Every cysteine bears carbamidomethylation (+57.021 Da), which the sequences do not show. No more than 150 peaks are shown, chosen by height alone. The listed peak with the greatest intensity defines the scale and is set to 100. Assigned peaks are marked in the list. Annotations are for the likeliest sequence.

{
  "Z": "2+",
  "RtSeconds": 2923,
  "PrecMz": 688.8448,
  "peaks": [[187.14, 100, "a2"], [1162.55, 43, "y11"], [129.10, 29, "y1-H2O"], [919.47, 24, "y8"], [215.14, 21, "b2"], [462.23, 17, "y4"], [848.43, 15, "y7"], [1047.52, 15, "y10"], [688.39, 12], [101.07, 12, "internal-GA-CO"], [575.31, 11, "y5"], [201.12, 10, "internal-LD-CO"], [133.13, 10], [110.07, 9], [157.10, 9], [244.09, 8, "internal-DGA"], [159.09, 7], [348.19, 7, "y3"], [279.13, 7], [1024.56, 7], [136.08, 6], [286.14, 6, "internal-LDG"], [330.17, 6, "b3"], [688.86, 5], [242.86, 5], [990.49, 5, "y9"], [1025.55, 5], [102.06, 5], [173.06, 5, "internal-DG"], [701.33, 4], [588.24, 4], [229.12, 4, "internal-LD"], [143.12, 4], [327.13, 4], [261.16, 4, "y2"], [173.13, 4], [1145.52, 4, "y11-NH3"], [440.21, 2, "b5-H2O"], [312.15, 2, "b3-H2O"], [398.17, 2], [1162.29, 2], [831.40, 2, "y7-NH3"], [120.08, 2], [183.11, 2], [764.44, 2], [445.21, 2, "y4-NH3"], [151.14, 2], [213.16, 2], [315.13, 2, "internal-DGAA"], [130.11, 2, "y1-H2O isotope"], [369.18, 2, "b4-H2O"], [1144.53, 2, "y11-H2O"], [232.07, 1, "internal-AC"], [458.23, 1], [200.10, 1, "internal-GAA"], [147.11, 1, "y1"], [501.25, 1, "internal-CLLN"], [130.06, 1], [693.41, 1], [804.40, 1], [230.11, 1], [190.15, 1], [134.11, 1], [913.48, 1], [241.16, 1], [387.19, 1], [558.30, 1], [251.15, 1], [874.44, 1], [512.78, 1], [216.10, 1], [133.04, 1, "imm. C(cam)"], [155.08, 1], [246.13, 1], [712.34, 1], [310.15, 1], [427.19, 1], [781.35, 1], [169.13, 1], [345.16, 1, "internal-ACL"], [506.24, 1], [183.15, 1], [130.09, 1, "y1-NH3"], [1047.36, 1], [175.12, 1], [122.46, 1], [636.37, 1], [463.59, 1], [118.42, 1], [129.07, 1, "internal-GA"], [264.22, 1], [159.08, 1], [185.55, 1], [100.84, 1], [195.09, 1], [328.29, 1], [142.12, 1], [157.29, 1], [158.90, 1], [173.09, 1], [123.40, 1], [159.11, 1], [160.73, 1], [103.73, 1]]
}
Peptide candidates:
- TLDGAACLLNSNK (confidence 99%)
Formula: C56H97N17O21S
Theoretical neutral mass: 1375.6766 Da
Protein's organism: Homo sapiens
Precursor neutral mass: 1375.675 Da
Order not shown by the fragments: T1-L2, C7-L8

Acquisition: Organism of origin: Homo sapiens. Sample details: strain: HCA2-hTert; material: primary fibroblasts; genotype: wild type; treatment: heavy SILAC labeling (13C6 Arg, 13C6 Lys); time: 4 days of labeling; medium: SILAC MEM with 15% dialyzed FBS; setting: confluent quiescent culture; fraction: 4. For these spectra the fragmentation method was HCD.